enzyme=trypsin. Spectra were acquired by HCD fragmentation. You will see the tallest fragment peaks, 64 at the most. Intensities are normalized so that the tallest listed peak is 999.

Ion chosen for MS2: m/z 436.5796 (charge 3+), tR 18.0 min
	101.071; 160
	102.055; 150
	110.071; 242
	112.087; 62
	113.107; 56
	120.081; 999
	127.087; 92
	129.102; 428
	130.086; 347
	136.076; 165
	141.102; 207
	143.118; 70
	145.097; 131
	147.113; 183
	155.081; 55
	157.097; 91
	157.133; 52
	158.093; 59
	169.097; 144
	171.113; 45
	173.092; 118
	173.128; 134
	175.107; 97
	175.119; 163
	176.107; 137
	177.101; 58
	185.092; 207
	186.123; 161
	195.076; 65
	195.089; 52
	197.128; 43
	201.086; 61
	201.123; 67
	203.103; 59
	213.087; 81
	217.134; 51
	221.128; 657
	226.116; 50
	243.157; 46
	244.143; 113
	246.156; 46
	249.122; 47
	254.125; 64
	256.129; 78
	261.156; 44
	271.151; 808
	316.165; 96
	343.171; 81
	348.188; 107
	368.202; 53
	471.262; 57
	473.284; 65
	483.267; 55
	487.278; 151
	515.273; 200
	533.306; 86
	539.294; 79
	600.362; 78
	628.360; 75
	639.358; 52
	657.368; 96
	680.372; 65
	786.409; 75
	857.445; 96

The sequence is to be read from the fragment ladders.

For the precursor at m/z 436.5796 in charge state 3+, the neutral mass is 1306.717 Da.

y-ion series, C-terminus onward, starting at 19.018 (water plus a proton):
y1 147.113: +128.095 = K
y2 261.156: +114.043 = N
y3 348.188: +87.032 = S
y4 533.306: +185.118 = K(+57.02)
y5 680.372: +147.066 = F
Beyond the last y ion, up to the whole peptide (MH+): 627.35 = a gap (residues unknown)

The b ions, taken from the N-terminus, build up from a proton (1.007):
b2 271.151: +270.144 = a gap that fits N + R (order open)
b3 368.202: +97.051 = P
b4 515.273: +147.071 = F
b5 628.360: +113.087 = L/I

Partial sequence: [gap 270.144]PFLFK[Carbamidomethyl]SNK. Each L may be isoleucine.

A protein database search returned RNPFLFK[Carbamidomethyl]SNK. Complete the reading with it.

The gap of 270.144 is RN, calculated 270.144.
The whole peptide comes to 1306.715 Da, against 1306.717 measured.

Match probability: 0.90
Annotated peaks: R-17 immonium (112.087); F immonium (120.081); y1-18 (129.102); y1-17 (130.086); y1 (147.113); a2 (243.157); b2-17 (254.125); y2 (261.156); b2 (271.151); y3 (348.188); b3 (368.202); a4 (487.278); b4 (515.273); y4 (533.306); a5 (600.362); b5 (628.360); y5 (680.372)